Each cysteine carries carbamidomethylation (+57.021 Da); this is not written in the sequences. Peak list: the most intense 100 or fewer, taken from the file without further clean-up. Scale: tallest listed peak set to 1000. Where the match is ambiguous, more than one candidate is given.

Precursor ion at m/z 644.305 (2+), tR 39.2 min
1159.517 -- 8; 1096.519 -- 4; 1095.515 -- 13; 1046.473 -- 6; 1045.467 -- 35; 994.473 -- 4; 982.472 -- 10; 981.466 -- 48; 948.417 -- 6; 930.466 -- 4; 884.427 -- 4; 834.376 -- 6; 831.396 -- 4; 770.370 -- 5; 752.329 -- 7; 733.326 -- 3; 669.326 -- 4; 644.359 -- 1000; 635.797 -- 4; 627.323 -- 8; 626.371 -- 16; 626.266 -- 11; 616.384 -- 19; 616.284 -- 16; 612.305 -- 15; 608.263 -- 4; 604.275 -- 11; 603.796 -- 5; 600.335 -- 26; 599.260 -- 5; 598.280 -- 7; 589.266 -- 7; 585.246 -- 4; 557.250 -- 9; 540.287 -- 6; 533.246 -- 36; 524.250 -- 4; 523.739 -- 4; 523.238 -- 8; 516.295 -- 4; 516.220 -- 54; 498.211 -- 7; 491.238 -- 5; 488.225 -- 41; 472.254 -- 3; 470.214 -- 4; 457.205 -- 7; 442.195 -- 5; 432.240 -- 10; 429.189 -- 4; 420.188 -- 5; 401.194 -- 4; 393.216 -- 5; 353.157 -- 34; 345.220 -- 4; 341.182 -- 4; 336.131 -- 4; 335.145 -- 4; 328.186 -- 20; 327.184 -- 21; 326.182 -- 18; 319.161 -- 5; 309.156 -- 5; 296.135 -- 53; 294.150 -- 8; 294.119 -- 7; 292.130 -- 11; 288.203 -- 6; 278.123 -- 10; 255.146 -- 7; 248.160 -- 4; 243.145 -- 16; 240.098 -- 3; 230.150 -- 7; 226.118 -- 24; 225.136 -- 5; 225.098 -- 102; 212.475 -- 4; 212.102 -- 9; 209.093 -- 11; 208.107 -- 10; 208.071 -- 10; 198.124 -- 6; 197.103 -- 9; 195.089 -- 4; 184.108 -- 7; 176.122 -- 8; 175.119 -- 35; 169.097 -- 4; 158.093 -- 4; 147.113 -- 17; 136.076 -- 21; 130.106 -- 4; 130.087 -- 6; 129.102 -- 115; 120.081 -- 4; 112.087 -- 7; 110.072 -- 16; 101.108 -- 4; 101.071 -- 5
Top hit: KNPNTEFYM[+15.9949]K
Probability: 0.99
Mods: oxidation on M9 | Molecular formula: C57H86N14O18S | Monoisotopic mass: 1286.5965 Da | Matched intensity: 20% | Bonds covered: 9 of 9 | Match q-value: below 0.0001 | Residues whose order the peaks leave open: none
Peak labels:
a1	101.108
immonium F	120.081
y1-H2O	129.102
y1-NH3	130.087
y1-H2O 13C	130.106
immonium Y	136.076
y1	147.113
b2-H2O	225.136
b2-NH3	226.118
y2-CH4SO	230.150
b2	243.145
y2	294.150
y3-CH4SO	393.216
y3	457.205
y8-CH4SO^2	491.238
y8^2	523.238
y8^2 13C	523.739
y4-CH4SO	540.287
y4	604.275
precursor-CH4SO^2	612.305
precursor-NH3^2	635.797
y5-CH4SO	669.326
y5	733.326
y6-CH4SO	770.370
b7	831.396
y6	834.376
y7	948.417
y8-CH4SO	981.466
y8-CH4SO 13C	982.472
b8	994.473
y8	1045.467
y8 13C	1046.473
y9-CH4SO	1095.515
y9-CH4SO 13C	1096.519
y9	1159.517

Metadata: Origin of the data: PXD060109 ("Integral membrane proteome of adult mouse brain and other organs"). Origin (species): Mus musculus. Conditions of this sample: genotype: wild type; material: kidney; extract: integral membrane fraction (carbonate-extracted); time: adult. Proteins were proteolysed with trypsin.